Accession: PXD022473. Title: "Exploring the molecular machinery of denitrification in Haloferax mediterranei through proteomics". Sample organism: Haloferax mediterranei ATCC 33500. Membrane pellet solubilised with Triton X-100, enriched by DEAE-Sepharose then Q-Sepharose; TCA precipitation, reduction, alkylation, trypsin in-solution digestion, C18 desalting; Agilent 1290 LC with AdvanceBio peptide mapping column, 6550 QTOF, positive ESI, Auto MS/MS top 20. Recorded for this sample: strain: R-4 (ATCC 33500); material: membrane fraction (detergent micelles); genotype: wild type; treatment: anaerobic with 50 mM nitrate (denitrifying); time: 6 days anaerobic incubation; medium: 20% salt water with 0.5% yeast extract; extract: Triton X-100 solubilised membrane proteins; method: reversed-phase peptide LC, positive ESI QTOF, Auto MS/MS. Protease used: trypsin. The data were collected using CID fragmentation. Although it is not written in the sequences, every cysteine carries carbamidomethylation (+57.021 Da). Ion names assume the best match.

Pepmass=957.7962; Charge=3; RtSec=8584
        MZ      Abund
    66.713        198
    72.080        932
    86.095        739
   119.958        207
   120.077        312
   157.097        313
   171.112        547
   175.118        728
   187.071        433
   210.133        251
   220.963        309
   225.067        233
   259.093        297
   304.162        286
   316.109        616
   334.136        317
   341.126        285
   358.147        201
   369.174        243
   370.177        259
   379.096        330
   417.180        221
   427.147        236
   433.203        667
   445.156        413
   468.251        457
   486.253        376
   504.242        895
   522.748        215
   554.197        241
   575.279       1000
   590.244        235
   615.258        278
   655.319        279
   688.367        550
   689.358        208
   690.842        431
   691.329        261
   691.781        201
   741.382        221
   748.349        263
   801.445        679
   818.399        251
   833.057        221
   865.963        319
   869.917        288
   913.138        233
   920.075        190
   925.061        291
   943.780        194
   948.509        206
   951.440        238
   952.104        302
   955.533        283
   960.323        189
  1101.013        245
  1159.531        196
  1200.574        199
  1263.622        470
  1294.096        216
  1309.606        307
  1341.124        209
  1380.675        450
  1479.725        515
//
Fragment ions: imm V = 72.080 | imm L/I = 86.095 | b1 = 157.097 | internal AV = 171.112 | y1 = 175.118 | internal EG = 187.071 | internal EE = 259.093 | y2 = 304.162 | b3-H2O = 369.174 | y3 = 433.203 | internal EEGE = 445.156 | b4-H2O = 468.251 | b4 = 486.253 | y4 = 504.242 | y5 = 575.279 | b11²⁺ = 655.319 | y6 = 688.367 | b12²⁺ = 690.842 | y7 = 801.445 | y8 = 948.509 | y11 = 1263.622 | b11 = 1309.606 | b12 = 1380.675 | b13 = 1479.725
Top candidate: [Carbamyl]-LETVESELHDIAVEEGEFLLAAEER
Match confidence: fairly high, 90%
Elemental formula: C124H195N31O47 | Calculated mass: 2870.3822 Da | Backbone bonds with an ion: 14 of 24